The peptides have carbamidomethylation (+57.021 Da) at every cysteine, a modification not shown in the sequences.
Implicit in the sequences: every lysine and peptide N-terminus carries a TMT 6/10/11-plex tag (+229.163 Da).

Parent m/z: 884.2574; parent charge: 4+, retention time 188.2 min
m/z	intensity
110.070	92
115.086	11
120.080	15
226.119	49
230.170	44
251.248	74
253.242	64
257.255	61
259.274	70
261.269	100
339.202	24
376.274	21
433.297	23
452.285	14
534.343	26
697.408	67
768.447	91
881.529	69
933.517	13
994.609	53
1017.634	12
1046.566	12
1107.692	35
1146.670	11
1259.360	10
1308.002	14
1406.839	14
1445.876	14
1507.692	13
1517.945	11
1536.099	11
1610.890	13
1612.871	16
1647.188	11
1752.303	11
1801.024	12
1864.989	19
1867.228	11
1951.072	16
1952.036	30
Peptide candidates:
#1 TITKDELFTIEDSHPQIILIAYTGK | high
Modifications: only the fixed ones
Bond coverage: 13 of 24
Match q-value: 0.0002
Annotation: {"110.07": "imm(H)", "768.45": "y5+", "881.53": "y6+", "697.41": "y4+", "994.61": "y7+", "226.12": "internal PQ", "230.17": "whole tag", "1107.69": "y8+", "1952.04": "b13+", "534.34": "y3+", "339.20": "internal PQI", "433.30": "y2+", "376.27": "y1+", "120.08": "imm(F)", "1445.88": "y11+", "452.29": "internal PQII", "1406.84": "b8+", "1017.63": "b5+", "1146.67": "b6+"}

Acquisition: Sample source (organism): Mytilus galloprovincialis. Experimental condition: run type: fraction series; material: gills; mixed conditions: control, solvent control (acetone) and TDCPP 10 µg/L at 7 and 28 days; extract: high pH reversed-phase peptide fraction; fraction: fraction 7. The digest was prepared with trypsin. Tandem mass spectra were obtained on LTQ Orbitrap Elite.